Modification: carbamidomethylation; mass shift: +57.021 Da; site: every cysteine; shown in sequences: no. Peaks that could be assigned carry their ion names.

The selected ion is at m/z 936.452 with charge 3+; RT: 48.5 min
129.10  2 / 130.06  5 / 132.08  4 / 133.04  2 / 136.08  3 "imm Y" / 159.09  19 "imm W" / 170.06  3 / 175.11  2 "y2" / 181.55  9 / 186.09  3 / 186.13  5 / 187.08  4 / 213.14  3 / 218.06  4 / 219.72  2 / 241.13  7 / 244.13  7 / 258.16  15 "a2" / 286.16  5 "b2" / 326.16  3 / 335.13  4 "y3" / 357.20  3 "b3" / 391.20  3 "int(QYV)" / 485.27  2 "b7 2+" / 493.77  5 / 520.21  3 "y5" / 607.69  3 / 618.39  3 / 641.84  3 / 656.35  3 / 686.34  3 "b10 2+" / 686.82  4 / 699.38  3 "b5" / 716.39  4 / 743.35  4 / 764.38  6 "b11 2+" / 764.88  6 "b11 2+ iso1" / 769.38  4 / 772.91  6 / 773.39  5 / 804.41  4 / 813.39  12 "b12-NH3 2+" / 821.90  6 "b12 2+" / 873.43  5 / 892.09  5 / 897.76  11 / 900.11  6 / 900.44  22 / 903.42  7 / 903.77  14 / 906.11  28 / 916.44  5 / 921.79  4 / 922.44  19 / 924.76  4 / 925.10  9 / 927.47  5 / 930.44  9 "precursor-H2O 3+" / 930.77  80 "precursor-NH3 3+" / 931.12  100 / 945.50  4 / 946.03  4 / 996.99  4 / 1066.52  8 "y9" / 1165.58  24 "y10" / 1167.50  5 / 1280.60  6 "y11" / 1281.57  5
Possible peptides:
1. WVAWRNRCQNRDVRQYVQGCGV - 99%
Modified residues: only the fixed ones
Chemical formula: C119H183N43O33S2
Monoisotopic mass: 2806.3405 Da
Matched intensity: 37%
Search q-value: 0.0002
Measured neutral mass: 2806.334 Da
Stretches of unproven order: W1-V2, W4-R5, N6-R7, C8-N10, R14-V17, Q18-G19, G21-V22

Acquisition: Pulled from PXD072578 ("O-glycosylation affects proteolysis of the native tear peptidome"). The sample under study is from Homo sapiens. Conditions of this sample: material: tear fluid; extract: endogenous peptides (10 kDa filtrate). The peptides were analyzed without enzymatic digestion. These are HCD spectra acquired on Orbitrap Eclipse.